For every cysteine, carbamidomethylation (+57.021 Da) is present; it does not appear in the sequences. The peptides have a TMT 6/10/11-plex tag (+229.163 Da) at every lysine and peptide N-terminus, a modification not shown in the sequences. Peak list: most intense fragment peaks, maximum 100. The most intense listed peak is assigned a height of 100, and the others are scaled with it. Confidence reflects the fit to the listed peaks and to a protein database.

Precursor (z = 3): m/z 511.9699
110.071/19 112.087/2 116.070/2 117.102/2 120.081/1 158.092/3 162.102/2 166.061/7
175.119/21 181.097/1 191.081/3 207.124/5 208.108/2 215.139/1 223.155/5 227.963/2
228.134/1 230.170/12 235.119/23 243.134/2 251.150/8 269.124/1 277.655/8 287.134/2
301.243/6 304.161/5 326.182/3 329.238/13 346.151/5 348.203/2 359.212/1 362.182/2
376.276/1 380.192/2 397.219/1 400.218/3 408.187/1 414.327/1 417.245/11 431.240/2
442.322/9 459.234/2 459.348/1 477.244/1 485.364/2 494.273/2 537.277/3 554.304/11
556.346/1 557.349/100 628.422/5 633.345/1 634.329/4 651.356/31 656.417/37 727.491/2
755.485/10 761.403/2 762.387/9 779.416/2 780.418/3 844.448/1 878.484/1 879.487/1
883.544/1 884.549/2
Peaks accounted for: 110.071 [imm. H], 112.087 [imm. R-NH3], 158.092 [y(1)-NH3], 175.119 [y(1)], 207.124 [internal PH-CO], 215.139 [internal LE-CO], 223.155 [internal HL-CO], 228.134 [internal VQ], 230.170 [tag ion], 235.119 [internal PH], 243.134 [internal LE], 251.150 [internal HL], 277.655 [y(4)(2+)], 287.134 [y(2)-NH3], 301.243 [a(1)], 304.161 [y(2)], 326.182 [y(5)(2+)], 329.238 [b(1)], 348.203 [internal PHL], 362.182 [internal HLE-H2O], 380.192 [internal HLE], 400.218 [y(3)-NH3], 414.327 [a(2)], 417.245 [y(3)], 442.322 [b(2)], 477.244 [internal PHLE], 537.277 [y(4)-NH3], 554.304 [y(4)], 557.349 [b(3)], 628.422 [a(4)], 633.345 [y(5)-H2O], 634.329 [y(5)-NH3], 651.356 [y(5)], 656.417 [b(4)], 727.491 [a(5)], 755.485 [b(5)], 761.403 [y(6)-H2O], 762.387 [y(6)-NH3], 779.416 [y(6)], 878.484 [y(7)], 883.544 [b(6)], 884.549 [b(6) 13C]
ID: VIDVVQPHLER (confidence 99%)
Modified residues: only the fixed ones
Elemental formula: C66[13C]4H117N18[15N]O19
Calculated monoisotopic mass: 1532.8878 Da
Precursor error: +0.1 ppm
Bond coverage: 10 of 10
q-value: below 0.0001
Protein: Lipid storage droplets surface-binding protein 2 (Lsd-2, Q9VXY7)
Position in protein: 135-145
Taxon: Drosophila melanogaster
Neutral mass: 1532.888 Da

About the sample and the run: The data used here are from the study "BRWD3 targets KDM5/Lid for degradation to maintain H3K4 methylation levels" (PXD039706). The sample material stems from Drosophila melanogaster. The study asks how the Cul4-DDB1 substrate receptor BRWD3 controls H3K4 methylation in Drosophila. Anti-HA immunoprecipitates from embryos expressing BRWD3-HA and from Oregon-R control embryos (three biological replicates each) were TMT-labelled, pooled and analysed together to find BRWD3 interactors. 18-24 h embryos lysed in NP40 buffer; anti-HA magnetic bead IP; methanol/chloroform precipitation, trypsin digestion, TMT10plex labelling, pooled; MudPIT (C18/SCX) nanoLC-MS/MS with data-dependent HCD on Orbitrap. Conditions of this sample: material: embryos; time: 18-24 h after egg laying; extract: anti-HA immunoprecipitation; mixed conditions: BRWD3-HA IP and Oregon-R control IP, 3 replicates each. Digestion enzyme: trypsin. Acquisition: HCD on Orbitrap Fusion.